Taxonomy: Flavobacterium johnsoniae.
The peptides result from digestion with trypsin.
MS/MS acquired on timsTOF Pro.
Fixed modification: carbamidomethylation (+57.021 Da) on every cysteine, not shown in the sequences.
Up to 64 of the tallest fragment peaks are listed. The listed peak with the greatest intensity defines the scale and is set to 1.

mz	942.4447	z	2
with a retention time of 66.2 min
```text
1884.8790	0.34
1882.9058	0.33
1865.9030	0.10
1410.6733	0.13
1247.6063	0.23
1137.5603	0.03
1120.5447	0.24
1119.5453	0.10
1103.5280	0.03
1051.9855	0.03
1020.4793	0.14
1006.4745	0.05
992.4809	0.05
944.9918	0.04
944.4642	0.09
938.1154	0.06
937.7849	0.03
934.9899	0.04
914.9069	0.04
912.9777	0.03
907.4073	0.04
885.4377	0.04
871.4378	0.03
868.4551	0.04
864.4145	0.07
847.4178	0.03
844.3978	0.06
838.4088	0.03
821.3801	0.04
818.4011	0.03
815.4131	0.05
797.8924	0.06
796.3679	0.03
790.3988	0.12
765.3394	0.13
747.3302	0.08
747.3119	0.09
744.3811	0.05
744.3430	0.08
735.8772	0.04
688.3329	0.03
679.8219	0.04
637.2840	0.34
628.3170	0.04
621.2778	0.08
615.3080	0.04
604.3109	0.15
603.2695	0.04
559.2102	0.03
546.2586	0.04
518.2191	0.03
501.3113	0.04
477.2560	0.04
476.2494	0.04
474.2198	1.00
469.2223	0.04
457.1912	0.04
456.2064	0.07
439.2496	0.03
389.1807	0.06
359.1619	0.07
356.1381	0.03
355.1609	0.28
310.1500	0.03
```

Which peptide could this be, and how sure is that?
LYAQQWTEVQYPQET (99%)

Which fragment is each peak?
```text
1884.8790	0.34 [?]
1882.9058	0.33 [?]
1865.9030	0.10 [?]
1410.6733	0.13 [b_11]
1247.6063	0.23 [b_10]
1137.5603	0.03 [?]
1120.5447	0.24 [?]
1119.5453	0.10 [b_9]
1103.5280	0.03 [?]
1051.9855	0.03 [?]
1020.4793	0.14 [b_8]
1006.4745	0.05 [?]
992.4809	0.05 [a_8]
944.9918	0.04 [?]
944.4642	0.09 [?]
938.1154	0.06 [?]
937.7849	0.03 [?]
934.9899	0.04 [?]
914.9069	0.04 [?]
912.9777	0.03 [?]
907.4073	0.04 [?]
885.4377	0.04 [?]
871.4378	0.03 [?]
868.4551	0.04 [?]
864.4145	0.07 [y_7]
847.4178	0.03 [?]
844.3978	0.06 [?]
838.4088	0.03 [?]
821.3801	0.04 [?]
818.4011	0.03 [?]
815.4131	0.05 [?]
797.8924	0.06 [?]
796.3679	0.03 [?]
790.3988	0.12 [b_6]
765.3394	0.13 [y_6]
747.3302	0.08 [y_6-H2O]
747.3119	0.09 [?]
744.3811	0.05 [?]
744.3430	0.08 [?]
735.8772	0.04 [?]
688.3329	0.03 [?]
679.8219	0.04 [?]
637.2840	0.34 [y_5]
628.3170	0.04 [?]
621.2778	0.08 [?]
615.3080	0.04 [?]
604.3109	0.15 [b_5]
603.2695	0.04 [?]
559.2102	0.03 [?]
546.2586	0.04 [?]
518.2191	0.03 [?]
501.3113	0.04 [?]
477.2560	0.04 [?]
476.2494	0.04 [b_4]
474.2198	1.00 [y_4]
469.2223	0.04 [?]
457.1912	0.04 [y_4-NH3]
456.2064	0.07 [y_4-H2O]
439.2496	0.03 [?]
389.1807	0.06 [QYP internal]
359.1619	0.07 [y_3-H2O]
356.1381	0.03 [?]
355.1609	0.28 [PQE internal]
310.1500	0.03 [?]
```

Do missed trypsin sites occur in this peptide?
It has none.